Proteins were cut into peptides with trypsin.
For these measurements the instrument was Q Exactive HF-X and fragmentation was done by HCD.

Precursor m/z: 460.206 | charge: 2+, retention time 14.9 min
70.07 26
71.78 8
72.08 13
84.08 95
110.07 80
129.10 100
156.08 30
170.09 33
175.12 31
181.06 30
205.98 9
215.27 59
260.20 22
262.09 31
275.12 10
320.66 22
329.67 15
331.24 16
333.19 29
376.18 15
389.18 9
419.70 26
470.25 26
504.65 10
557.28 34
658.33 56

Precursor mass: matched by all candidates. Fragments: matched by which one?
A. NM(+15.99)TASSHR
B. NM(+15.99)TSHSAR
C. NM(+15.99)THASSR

Option B. Matched ions (b and y): 5 for A, 7 for B and 5 for C.

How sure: 99%
Ion assignments: 110.07 [immonium H], 175.12 [y1], 262.09 [b2], 320.66 [y6-H2O 2+], 329.67 [y6 2+], 333.19 [y3], 470.25 [y4], 557.28 [y5], 658.33 [y6]